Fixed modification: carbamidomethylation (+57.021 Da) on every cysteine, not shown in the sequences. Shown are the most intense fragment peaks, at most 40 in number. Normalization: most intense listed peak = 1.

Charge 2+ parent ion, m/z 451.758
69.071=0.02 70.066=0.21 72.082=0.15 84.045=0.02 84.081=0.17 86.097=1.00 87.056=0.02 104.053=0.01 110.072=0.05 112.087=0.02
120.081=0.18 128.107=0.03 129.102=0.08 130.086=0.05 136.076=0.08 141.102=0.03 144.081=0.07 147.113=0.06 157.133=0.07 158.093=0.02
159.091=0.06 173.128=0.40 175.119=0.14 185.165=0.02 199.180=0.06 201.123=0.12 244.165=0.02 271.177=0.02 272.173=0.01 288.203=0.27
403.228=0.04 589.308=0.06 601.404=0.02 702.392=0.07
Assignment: SLLWDLR (confidence 0.99)
Modifications: none | Theoretical neutral mass: 901.5022 Da | Cleavages seen: 5 of 6 | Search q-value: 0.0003 | Neutral mass: 901.501 Da | Order not shown by the fragments: S1-L2
Labelled peaks: L/I immonium 86.097, a2 173.128, y2 288.203, y1 175.119, b2 201.123, y5 702.392, y4 589.308, W immonium 159.091, y3 403.228, y2-NH3 271.177, y1-NH3 158.093, R-NH3 immonium 112.087

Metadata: Species: Arabidopsis thaliana. Experimental condition: strain: Col-0; material: roots; treatment: naphthyl acetic acid; dose: 5 µM; time: 3 days after treatment (17 days growth); medium: 0.3x Murashige and Skoog, 1% sucrose, liquid; extract: anti-GFP co-immunoprecipitation of crosslinked microsomes. Peptides were produced with trypsin as the protease. Which instrument? Q Exactive.